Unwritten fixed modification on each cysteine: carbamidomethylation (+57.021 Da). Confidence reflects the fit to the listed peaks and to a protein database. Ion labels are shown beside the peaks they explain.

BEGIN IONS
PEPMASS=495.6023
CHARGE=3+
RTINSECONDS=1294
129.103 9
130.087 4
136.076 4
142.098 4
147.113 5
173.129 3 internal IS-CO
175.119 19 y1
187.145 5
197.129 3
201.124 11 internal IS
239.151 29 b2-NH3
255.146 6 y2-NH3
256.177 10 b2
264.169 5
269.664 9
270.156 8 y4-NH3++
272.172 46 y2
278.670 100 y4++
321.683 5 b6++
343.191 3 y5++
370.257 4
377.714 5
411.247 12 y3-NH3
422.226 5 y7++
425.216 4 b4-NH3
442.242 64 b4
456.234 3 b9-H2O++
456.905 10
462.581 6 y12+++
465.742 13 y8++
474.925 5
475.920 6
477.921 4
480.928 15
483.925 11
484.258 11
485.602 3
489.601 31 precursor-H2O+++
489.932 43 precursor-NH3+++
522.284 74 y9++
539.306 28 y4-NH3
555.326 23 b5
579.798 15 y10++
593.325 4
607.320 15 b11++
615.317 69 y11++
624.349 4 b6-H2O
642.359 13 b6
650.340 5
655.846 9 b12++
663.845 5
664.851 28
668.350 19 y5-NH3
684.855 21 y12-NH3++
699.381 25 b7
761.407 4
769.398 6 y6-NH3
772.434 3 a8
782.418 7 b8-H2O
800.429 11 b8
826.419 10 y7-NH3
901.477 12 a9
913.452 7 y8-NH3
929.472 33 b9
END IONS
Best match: VRADISGTEQRPR
Confidence: 0.99
PTMs: none
Chemical formula: C60H105N23O21
Mass error: -0.3 ppm
Share of listed intensity explained: 83%
Cleavages seen: 11 of 12
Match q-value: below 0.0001
Protein: Large ribosomal subunit protein uL18 (rplR, A0AA86ANT6)
Precursor neutral mass: 1483.785 Da

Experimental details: Organisms in this study: Sulfurospirillum multivorans and Sulfurospirillum cavolei NBRC 109482. Recorded for this sample: material: cells; extract: crude extract, short SDS gel cleanup. Protease for the digest: trypsin. The instrument in this experiment was Orbitrap Fusion; ions were fragmented by HCD.